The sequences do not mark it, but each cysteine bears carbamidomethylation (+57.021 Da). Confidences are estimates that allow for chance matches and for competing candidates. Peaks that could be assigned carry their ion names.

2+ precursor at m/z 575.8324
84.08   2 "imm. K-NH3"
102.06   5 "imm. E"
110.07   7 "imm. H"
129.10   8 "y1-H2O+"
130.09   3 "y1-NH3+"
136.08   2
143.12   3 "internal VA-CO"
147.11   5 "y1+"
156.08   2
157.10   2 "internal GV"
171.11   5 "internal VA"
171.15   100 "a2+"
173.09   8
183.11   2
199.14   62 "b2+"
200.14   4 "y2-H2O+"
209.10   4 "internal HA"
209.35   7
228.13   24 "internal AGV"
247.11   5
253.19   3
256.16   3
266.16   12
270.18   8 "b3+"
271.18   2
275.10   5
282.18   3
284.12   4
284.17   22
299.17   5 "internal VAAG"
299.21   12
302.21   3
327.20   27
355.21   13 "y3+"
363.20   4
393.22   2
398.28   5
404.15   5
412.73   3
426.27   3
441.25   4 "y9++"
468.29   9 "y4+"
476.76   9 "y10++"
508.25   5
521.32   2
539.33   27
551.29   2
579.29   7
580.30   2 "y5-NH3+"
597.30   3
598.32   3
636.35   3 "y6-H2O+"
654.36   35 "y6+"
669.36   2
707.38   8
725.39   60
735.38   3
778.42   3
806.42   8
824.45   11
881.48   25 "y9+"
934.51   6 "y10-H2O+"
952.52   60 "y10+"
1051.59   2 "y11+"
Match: VVAAGVGELHAK - about even, 60%; else VVAGAVGELHAK - less likely, 35%
The peaks leave doubt about the order of one residue pair.

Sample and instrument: The proteins were cleaved with trypsin. Data were collected with HCD fragmentation on Q Exactive HF.